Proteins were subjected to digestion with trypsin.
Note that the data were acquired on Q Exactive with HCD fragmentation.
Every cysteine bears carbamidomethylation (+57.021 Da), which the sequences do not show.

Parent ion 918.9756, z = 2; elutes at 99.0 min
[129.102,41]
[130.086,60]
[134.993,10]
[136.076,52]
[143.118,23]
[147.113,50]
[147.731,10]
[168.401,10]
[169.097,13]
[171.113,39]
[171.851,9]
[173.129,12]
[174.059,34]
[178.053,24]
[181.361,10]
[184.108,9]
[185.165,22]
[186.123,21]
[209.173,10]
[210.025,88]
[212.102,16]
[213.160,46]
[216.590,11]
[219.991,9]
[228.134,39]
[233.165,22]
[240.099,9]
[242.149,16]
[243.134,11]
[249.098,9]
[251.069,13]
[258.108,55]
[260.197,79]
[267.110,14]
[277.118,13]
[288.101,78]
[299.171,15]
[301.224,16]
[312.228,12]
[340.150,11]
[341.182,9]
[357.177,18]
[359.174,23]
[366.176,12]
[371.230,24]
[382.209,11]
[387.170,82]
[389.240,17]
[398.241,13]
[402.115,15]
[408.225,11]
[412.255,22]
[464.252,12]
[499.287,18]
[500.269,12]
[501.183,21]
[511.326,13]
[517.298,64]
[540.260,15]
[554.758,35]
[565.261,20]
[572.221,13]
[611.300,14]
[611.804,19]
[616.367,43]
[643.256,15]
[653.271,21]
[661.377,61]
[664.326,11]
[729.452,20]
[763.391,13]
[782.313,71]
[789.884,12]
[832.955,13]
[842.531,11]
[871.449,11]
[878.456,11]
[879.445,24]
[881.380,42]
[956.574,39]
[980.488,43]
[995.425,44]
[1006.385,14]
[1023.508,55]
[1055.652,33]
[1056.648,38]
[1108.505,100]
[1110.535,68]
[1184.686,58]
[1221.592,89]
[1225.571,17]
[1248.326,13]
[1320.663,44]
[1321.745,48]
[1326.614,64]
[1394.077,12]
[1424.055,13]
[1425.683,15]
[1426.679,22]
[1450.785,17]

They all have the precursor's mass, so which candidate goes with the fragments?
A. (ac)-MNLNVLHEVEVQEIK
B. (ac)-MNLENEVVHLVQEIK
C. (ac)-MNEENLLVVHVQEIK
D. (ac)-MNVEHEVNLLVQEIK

Candidate D: (ac)-MNVEHEVNLLVQEIK. For the b and y ions, the match counts are 10 for A, 13 for B, 10 for C and 25 for D.

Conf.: highly likely, 90%
Matched peaks:
y1-H2O	129.102
y1-NH3	130.086
y1	147.113
b1	174.059
internal LV-CO	185.165
internal LV	213.160
internal NL	228.134
internal QE-H2O	240.099
internal EI	243.134
internal EH-H2O	249.098
internal QE	258.108
y2	260.197
internal EH	267.110
b2	288.101
internal VQE	357.177
a3	359.174
internal VEH	366.176
y3-H2O	371.230
b3	387.170
y3	389.240
y4-H2O	499.287
y4-NH3	500.269
y4	517.298
b9++	554.758
b10++	611.300
b10++ M+1	611.804
y5	616.367
b5	653.271
y11++	661.377
y6	729.452
b6	782.313
y7	842.531
b7	881.380
y8	956.574
b8	995.425
y9	1055.652
y9 M+1	1056.648
b9	1108.505
y10	1184.686
b10	1221.592
b11	1320.663
y11	1321.745
y12	1450.785